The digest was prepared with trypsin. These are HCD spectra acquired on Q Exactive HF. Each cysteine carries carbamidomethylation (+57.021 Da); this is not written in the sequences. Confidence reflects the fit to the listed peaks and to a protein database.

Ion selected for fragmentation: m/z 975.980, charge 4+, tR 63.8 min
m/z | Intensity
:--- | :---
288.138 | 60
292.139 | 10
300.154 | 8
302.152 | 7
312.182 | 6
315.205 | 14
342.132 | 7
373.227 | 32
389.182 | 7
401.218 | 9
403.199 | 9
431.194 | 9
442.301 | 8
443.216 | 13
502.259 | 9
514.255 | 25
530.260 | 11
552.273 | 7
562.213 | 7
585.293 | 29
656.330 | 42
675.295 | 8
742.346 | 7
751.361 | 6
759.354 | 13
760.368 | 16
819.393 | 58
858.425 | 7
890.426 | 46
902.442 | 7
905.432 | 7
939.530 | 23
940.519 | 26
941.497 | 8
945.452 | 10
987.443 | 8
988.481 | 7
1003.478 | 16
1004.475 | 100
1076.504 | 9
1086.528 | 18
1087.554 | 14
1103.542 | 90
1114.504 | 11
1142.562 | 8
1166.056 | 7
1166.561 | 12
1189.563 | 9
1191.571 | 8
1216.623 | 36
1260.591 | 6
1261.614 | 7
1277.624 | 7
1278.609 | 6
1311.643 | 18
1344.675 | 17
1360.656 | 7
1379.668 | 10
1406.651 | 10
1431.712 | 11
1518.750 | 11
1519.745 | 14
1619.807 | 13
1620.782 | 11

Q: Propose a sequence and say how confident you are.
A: VMGIETEYGISVPGHPNANAMLTSSQIVNAYAAAMHR (99%)

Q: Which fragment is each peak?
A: 1004.475 y9 | 1103.542 y10 | 288.138 b3 | 819.393 y7 | 890.426 y8 | 656.330 y6 | 1216.623 y11 | 373.227 a4 | 585.293 y5 | 514.255 y4 | 1311.643 y25++ | 1086.528 y10-NH3 | 1344.675 y12 | 760.368 b7 | 1519.745 y14 isotope | 1619.807 y15 | 443.216 y3 | 1166.561 y22++ isotope | 1518.750 y14 | 1431.712 y13 | 530.260 b5 | 292.139 internal PGH | 401.218 b4 | 1076.504 b21-NH3++ | 431.194 internal MGIE | 300.154 internal GIE | 987.443 y9-NH3 | 1166.056 y22++ | 552.273 y10++ | 302.152 internal MGI | 1261.614 b12-H2O | 858.425 y16-NH3++ | 742.346 b7-H2O | 751.361 y14-NH3++ | 312.182 y2

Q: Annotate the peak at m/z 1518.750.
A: That peak, m/z 1518.750, is y14: the last 14 residues (SSQIVNAYAAAMHR), charge 1+.

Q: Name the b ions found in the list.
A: b3, b4, b5 and b7.

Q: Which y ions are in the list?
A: y2, y3, y4, y5, y6, y7, y8, y9, y10, y11, y12, y13, y14, y15, y22 and y25.

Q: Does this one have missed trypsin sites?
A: There are none.